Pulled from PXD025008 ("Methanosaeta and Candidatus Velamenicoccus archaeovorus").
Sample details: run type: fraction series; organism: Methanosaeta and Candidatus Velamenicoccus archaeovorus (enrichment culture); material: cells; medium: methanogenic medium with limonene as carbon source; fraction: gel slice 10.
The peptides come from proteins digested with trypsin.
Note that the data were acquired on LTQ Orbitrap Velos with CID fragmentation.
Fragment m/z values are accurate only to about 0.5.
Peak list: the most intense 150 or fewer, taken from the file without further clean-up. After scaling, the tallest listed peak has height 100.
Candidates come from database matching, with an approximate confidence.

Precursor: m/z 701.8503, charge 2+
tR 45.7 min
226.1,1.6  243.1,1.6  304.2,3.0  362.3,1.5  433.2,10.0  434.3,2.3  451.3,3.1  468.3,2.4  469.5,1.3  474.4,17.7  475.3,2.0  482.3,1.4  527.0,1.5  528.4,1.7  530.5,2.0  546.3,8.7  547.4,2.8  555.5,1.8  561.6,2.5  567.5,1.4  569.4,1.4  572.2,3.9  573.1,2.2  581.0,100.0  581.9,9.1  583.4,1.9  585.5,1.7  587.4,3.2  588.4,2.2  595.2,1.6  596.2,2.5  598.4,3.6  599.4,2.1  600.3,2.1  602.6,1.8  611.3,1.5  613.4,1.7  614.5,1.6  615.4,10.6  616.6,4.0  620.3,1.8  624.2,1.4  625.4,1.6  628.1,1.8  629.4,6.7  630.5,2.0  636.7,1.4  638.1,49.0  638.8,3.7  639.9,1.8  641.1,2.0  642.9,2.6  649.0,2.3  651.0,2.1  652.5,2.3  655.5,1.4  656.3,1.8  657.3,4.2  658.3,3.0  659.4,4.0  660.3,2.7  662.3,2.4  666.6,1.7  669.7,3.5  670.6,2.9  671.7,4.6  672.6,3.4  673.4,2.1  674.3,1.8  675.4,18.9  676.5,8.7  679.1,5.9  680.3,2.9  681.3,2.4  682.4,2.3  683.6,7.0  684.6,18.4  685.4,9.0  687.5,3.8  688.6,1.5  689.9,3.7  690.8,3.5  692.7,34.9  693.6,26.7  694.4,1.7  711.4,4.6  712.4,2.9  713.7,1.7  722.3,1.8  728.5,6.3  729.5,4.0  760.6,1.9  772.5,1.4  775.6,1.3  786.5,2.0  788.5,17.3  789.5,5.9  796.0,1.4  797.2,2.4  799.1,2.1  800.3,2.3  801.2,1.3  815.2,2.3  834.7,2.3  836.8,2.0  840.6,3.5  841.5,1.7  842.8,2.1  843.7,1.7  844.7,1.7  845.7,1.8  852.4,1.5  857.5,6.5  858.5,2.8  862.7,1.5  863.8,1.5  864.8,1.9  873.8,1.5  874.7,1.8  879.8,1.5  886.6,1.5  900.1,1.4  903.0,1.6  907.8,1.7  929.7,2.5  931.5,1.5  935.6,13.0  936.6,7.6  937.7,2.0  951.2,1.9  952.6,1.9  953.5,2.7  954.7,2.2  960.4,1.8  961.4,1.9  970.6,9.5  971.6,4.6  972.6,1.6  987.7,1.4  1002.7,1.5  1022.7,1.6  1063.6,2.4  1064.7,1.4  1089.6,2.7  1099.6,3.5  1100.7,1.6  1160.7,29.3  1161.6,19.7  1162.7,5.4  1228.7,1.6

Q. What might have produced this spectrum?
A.
1. GANPQFLEIEER (99%)

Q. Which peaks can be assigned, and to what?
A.
  304.2 y2
  433.2 y3
  434.3 y3 iso1
  451.3 b5-NH3
  468.3 b5
  546.3 y4
  547.4 y4 iso1
  581.0 y9^2
  587.4 a6
  598.4 b6-NH3
  615.4 b6
  616.6 b6 iso1
  638.1 y10^2
  675.4 y5
  676.5 y5 iso1
  692.7 precursor-H2O^2
  711.4 b7-NH3
  728.5 b7
  788.5 y6
  789.5 y6 iso1
  857.5 b8
  858.5 b8 iso1
  935.6 y7
  936.6 y7 iso1
  953.5 b9-NH3
  970.6 b9
  971.6 b9 iso1
  1063.6 y8
  1064.7 y8 iso1
  1099.6 b10
  1100.7 b10 iso1
  1160.7 y9
  1161.6 y9 iso1

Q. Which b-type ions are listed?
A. b5, b6, b7, b8, b9 and b10.

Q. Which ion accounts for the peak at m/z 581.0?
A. The peak at m/z 581.0 comes from y9^2, that is, the last 9 residues (PQFLEIEER), charge 2+.

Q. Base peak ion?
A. At m/z 581.0 the ion is y9^2, which denotes the last 9 residues (PQFLEIEER), charge 2+.

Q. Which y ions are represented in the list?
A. y2, y3, y4, y5, y6, y7, y8, y9 and y10.